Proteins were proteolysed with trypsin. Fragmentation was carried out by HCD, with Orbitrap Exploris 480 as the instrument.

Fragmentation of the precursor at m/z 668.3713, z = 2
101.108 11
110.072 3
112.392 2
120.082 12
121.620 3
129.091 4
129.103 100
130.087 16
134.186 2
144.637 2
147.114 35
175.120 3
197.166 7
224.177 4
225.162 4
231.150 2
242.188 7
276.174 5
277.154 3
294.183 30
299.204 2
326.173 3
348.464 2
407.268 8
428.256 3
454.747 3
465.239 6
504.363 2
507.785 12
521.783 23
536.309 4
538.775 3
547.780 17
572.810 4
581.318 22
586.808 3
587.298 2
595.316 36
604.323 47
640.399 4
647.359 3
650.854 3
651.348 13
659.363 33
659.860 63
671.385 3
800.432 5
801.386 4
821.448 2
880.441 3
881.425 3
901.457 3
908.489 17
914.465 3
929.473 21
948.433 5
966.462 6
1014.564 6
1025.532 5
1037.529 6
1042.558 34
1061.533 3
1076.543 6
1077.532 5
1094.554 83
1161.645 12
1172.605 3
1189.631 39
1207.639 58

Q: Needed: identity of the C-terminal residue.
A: Lysine (K).

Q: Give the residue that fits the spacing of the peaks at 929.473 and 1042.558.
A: The separation is 113.085, consistent with leucine or isoleucine (L/I) at residue mass 113.084.

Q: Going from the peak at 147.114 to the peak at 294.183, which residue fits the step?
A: The difference is 147.069, which corresponds to phenylalanine (F), residue mass 147.068.

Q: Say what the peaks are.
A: 101.108 -> a1, 120.082 -> immonium F, 129.103 -> y1-H2O, 130.087 -> y1-NH3, 147.114 -> y1, 224.177 -> b2-H2O, 225.162 -> b2-NH3, 242.188 -> b2, 276.174 -> y2-H2O, 277.154 -> y2-NH3, 294.183 -> y2, 407.268 -> y3, 428.256 -> b4, 454.747 -> y7++, 465.239 -> b8++, 521.783 -> b9++, 536.309 -> y4, 538.775 -> y9-H2O++, 547.780 -> y9++, 586.808 -> b10-NH3++, 595.316 -> b10++, 604.323 -> y10++, 659.363 -> precursor-H2O++, 659.860 -> precursor-NH3++, 671.385 -> b6, 800.432 -> b7, 821.448 -> y6, 908.489 -> y7, 929.473 -> b8, 1014.564 -> a9, 1025.532 -> b9-NH3, 1037.529 -> y8, 1042.558 -> b9, 1076.543 -> y9-H2O, 1077.532 -> y9-NH3, 1094.554 -> y9, 1172.605 -> b10-NH3, 1189.631 -> b10, 1207.639 -> y10

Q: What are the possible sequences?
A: KLGESREELFK
Probability correct: 0.99

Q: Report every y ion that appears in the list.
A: y1, y2, y3, y4, y6, y7, y8, y9 and y10.